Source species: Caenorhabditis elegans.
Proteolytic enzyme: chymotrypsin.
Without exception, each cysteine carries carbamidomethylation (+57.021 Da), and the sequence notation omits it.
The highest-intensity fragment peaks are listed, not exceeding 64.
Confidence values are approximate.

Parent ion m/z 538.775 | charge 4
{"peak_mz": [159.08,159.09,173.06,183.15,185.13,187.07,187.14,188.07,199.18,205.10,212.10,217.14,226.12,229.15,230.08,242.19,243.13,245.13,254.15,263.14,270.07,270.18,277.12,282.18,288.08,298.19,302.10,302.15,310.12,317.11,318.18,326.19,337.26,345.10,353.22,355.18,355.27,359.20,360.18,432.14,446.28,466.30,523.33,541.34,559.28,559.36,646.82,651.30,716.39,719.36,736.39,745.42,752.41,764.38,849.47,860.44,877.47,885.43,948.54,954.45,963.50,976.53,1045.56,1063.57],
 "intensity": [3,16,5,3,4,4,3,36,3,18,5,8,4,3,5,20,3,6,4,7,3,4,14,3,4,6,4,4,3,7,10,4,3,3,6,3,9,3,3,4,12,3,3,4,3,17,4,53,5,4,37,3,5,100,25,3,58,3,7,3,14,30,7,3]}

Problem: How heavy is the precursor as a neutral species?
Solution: The neutral mass is 2151.071 Da, from (m/z − 1.00728) × 4.

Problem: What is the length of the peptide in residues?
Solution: It contains 19 residues.

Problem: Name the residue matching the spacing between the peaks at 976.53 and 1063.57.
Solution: They sit 87.04 apart, and that matches serine (S) (residue mass 87.03).

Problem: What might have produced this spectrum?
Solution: NRHENLIVSGGDDGELKIW [0.99]

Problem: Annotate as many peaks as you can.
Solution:
| m/z | ion |
|---|---|
| 205.10 | y1 |
| 318.18 | y2 |
| 446.28 | y3 |
| 559.36 | y4 |
| 745.42 | y6 |
| 860.44 | y7 |
| 651.30 | b5 |
| 764.38 | b6 |
| 877.47 | b7 |
| 976.53 | b8 |
| 1063.57 | b9 |
| 646.82 | b12 2+ |
| 1045.56 | b9-H2O |
| 736.39 | a6 |
| 849.47 | a7 |
| 948.54 | a8 |
| 159.08 | int. GE-CO |
| 173.06 | int. GD |
| 187.07 | int. GE |
| 230.08 | int. GGD |
| 242.19 | int. LK |
| 243.13 | int. EL |
| 288.08 | int. GDD |
| 302.10 | int. DGE |
| 317.11 | int. SGGD |
| 345.10 | int. GGDD |
| 355.27 | int. LKI |
| 159.09 | imm(W) |